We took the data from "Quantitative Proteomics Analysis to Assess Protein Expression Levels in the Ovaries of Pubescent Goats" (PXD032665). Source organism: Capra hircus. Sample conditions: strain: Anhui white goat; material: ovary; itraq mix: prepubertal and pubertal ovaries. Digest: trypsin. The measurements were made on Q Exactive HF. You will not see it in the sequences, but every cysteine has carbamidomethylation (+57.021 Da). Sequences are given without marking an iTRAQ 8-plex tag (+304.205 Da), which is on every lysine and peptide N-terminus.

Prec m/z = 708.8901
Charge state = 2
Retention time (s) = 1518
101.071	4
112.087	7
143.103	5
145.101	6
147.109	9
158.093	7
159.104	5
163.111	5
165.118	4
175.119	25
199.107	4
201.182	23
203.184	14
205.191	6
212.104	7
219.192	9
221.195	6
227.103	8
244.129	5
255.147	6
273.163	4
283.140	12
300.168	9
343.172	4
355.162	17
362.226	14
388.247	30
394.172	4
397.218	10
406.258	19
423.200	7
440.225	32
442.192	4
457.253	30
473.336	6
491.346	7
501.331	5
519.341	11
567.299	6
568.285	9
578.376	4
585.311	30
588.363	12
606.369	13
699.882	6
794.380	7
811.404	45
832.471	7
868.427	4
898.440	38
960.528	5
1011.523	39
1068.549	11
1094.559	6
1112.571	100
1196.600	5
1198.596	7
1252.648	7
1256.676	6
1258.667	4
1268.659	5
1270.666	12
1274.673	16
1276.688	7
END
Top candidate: TLSPEQPGGAR
ID confidence: high, 99%
Competing matches: none in contention
PTMs: only the fixed ones
Cleavages seen: 6 of 10
Source protein: Protein-glucosylgalactosylhydroxylysine glucosidase (PGGHG, A0A452EYP3)
Position in protein: 163-173
Organism: Capra hircus
Stretches of unproven order: P4-E5, P7-A10
What each peak is:
y8 811.404
y10 1011.523
y9 898.440
y5-NH3 440.225
y5 457.253
y6 585.311
y1 175.119
b1 406.258
internal-PEQ 355.162
b3 606.369
internal-QPG 283.140
b3-H2O 588.363
b2 519.341
y6-NH3 568.285
internal-PE 227.103
b5 832.471
imm(R-NH3) 112.087
y8-NH3 794.380
a2 491.346
y1-NH3 158.093
internal-PGG 212.104
parent-H2O++ 699.882
b2-H2O 501.331
b6 960.528
y4-NH3 343.172
a3 578.376
internal-PE-CO 199.107
internal-SPEQ 442.192
imm(Q) 101.071